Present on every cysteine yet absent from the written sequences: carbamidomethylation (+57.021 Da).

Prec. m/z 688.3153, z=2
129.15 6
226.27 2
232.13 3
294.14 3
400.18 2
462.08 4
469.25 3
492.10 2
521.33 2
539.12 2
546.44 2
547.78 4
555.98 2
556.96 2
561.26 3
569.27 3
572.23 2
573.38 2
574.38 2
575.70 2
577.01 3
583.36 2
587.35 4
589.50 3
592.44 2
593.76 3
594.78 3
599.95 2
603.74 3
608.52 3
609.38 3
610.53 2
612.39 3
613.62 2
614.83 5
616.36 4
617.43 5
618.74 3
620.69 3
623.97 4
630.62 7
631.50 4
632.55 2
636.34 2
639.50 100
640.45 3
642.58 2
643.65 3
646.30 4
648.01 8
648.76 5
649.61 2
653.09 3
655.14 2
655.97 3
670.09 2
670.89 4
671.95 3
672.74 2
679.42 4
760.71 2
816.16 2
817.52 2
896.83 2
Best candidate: RHS[Phospho]VVAGGGGGEGR (high, 99%)
Modified residues: phosphorylation on S3
Molecular formula: C51H87N22O21P
Calculated monoisotopic mass: 1374.6154 Da
Explained intensity: 42%
Protein match: La-related protein 1 (LARP1, Q6PKG0)
Location: 1038-1051
Organism: Homo sapiens
Ions assigned:
mz,ion
232.13,y2
646.30,y8
294.14,b2
400.18,y4-18
572.23,y7-17
129.15,a1
639.50,parent-98^2+

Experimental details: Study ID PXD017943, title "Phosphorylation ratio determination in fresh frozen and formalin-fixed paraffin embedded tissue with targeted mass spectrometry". The material is from Homo sapiens. Measurements were performed with Orbitrap Fusion Lumos as the instrument. The fragment scans are low resolution (about ±0.5 m/z).